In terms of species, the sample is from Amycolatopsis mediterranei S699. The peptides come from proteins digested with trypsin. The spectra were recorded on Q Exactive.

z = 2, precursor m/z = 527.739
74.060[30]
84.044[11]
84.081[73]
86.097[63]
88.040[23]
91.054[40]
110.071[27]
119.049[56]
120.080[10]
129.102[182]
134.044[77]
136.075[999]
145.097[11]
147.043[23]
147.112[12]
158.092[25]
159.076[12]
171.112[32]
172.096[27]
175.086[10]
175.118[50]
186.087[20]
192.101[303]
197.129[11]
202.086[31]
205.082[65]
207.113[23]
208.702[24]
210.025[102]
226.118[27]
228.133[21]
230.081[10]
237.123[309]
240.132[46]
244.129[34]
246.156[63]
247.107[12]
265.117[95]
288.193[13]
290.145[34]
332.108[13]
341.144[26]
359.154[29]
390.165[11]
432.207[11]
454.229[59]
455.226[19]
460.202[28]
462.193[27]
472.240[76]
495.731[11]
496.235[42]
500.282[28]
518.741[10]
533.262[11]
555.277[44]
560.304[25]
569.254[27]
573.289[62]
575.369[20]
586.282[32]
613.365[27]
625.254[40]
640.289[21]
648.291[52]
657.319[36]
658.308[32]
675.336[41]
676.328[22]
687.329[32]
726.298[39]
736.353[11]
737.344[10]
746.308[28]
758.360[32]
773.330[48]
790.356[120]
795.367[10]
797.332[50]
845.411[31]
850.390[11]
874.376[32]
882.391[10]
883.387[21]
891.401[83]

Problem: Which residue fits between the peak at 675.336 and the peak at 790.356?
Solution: Peak-to-peak difference 115.020; matches aspartate (D), residue mass 115.027.

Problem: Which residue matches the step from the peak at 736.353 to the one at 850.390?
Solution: The gap comes to 114.037. The residue that fits is asparagine (N), residue mass 114.043.

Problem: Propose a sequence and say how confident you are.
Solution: YTDDKLNAD [99%]

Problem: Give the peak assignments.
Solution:
134.044  y1 +D
205.082  y2 +A
432.207  y4 +LN
560.304  y5 +K
675.336  y6 +D
790.356  y7 +D
891.401  y8 +T
265.117  b2 +YT
736.353  b6
850.390  b7 +N
657.319  y6-H2O
658.308  y6-NH3
773.330  y7-NH3
874.376  y8-NH3
247.107  b2-H2O
237.123  a2
518.741  p-H2O++
158.092  internal-NA-CO
186.087  internal-NA
228.133  internal-LN
244.129  internal-DK
332.108  internal-TDD
359.154  internal-DDK
460.202  internal-TDDK
472.240  internal-DDKL
74.060  imm. T
84.081  imm. K-NH3
86.097  imm. L/I
88.040  imm. D
136.075  imm. Y

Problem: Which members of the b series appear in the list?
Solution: b2, b6 and b7.

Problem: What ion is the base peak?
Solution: m/z 136.075: imm. Y, the immonium ion of tyrosine.

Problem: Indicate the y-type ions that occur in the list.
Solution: y1, y2, y4, y5, y6, y7 and y8.